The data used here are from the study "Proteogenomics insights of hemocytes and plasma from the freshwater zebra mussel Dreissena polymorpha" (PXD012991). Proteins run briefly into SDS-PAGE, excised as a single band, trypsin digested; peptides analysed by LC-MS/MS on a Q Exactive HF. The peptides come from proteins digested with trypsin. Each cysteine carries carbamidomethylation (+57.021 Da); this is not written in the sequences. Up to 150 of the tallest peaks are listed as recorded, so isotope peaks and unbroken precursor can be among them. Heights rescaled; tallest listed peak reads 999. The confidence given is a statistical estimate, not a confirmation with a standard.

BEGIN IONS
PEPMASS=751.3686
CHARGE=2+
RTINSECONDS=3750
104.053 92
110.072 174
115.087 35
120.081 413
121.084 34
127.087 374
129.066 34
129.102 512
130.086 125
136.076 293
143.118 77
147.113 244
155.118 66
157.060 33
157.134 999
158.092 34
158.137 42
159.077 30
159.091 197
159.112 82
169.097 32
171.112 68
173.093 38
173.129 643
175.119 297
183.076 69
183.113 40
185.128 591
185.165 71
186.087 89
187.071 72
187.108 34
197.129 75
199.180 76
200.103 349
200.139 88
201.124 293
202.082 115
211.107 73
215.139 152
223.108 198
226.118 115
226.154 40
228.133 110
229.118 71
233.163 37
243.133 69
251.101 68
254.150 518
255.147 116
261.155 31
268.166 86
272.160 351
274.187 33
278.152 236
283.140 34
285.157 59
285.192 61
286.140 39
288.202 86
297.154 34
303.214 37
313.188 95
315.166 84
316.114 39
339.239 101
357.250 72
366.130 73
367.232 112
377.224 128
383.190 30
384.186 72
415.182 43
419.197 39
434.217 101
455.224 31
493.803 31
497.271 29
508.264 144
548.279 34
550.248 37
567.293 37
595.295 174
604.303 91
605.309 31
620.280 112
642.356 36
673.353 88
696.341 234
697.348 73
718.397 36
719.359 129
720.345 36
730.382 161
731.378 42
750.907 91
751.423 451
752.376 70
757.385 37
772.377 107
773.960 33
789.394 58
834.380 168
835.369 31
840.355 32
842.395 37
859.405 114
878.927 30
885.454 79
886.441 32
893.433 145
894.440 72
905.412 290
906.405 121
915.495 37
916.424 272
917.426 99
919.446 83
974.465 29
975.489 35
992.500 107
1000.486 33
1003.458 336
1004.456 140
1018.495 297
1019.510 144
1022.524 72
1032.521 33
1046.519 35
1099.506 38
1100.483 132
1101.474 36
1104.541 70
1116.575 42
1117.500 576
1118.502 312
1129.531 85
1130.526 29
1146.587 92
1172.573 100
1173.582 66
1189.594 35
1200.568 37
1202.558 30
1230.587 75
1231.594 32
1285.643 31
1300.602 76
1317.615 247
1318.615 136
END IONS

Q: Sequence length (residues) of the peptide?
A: Length: 14 residues.

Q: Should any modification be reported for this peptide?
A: Negative.

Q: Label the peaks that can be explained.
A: 147.113: y1 +K, 278.152: y2 +M, 377.224: y3 +V, 508.264: y4 +M, 595.295: y5 +S, 696.341: y6 +T, 859.405: y7 +Y, 916.424: y8 +G, 1003.458: y9 +S, 1117.500: y10 +N, 1230.587: y11 +I, 1317.615: y12 +S, 185.128: b2 +AI, 272.160: b3 +S, 129.102: y1-H2O, 130.086: y1-NH3, 1100.483: y10-NH3, 550.248: y10-H2O 2+, 1300.602: y12-NH3, 254.150: b3-H2O, 367.232: b4-H2O, 157.134: a2, 173.129: internal-IS-CO, 183.113: internal-IS-H2O, 200.139: internal-IN-CO, 201.124: internal-IS, 202.082: internal-NS, 228.133: internal-IN, 297.154: internal-SIN-H2O, 315.166: internal-SIN, 419.197: internal-TSMV, 104.053: Imm-M, 136.076: Imm-Y, 158.137: a2 isotope, 697.348: y6 isotope, 917.426: y8 isotope, 1004.456: y9 isotope, 1118.502: y10 isotope, 1231.594: y11 isotope, 1318.615: y12 isotope

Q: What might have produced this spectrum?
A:
#1 AISINSGYTSMVMK - 90%